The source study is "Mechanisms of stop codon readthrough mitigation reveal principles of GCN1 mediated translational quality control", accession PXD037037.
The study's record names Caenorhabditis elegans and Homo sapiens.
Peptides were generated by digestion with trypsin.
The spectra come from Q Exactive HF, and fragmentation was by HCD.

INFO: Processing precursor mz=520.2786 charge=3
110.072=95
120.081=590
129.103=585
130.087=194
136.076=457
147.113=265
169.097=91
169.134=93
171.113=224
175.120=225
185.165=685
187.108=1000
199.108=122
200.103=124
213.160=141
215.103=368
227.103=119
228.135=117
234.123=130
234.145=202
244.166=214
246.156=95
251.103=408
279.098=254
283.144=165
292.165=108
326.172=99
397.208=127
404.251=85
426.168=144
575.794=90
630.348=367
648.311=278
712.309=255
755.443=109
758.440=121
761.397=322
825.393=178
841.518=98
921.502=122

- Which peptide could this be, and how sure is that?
  1. IVDYFYKPEVASK (confident)

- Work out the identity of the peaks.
  - imm F, 120.081
- y1-H2O, 129.103
- y1-NH3, 130.087
- imm Y, 136.076
- y1, 147.113
- a2, 185.165
- b2, 213.160
- y2, 234.145
- internal PEV, 326.172
- internal PEVA, 397.208
- y4, 404.251
- internal DYF, 426.168
- y6, 630.348
- y7, 758.440
- y8, 921.502

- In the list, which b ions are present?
  b2.